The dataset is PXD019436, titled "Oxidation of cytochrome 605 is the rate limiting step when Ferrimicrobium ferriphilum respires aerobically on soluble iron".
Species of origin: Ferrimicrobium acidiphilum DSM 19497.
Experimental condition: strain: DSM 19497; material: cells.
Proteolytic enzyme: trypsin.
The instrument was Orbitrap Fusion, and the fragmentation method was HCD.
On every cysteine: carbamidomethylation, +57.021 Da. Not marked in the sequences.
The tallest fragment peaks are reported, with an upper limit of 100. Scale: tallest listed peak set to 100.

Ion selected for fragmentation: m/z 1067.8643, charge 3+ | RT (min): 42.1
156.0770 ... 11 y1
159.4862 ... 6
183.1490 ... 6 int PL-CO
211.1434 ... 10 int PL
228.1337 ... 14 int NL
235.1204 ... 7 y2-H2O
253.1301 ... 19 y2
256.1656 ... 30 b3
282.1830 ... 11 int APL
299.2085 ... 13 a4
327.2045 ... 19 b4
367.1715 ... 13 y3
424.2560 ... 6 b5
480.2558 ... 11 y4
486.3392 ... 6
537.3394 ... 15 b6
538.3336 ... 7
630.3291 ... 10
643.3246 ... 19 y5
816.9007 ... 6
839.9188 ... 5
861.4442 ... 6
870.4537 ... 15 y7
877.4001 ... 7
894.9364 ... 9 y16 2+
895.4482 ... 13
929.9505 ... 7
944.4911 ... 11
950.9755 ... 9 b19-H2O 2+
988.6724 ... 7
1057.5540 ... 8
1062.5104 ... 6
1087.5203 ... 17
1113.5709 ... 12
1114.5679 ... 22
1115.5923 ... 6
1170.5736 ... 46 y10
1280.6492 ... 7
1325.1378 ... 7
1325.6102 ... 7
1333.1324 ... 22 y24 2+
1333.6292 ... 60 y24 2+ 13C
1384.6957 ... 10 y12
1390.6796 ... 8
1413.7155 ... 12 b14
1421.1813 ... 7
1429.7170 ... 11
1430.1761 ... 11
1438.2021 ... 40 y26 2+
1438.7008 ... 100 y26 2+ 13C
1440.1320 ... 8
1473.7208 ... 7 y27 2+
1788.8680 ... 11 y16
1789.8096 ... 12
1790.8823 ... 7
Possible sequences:
  VGVAPLPTFSGHSYPGYSTIGGWNLYINPH (probable, 90%)
Mods: none; Calculated monoisotopic mass: 3200.5720 Da; Precursor mass error: -0.3 ppm; Explained intensity: 69%; Bonds covered: 13 of 29; Source protein: Putative ABC transporter-binding protein (FEAC_27220, A0A0D8FQH5); Position in protein: 308-337; Protein's organism: Ferrimicrobium acidiphilum; Measured neutral mass: 3200.571 Da; Order not shown by the fragments: V1-V3, P7-Y14, P15-S18, T19-I20, G21-W23, N24-L25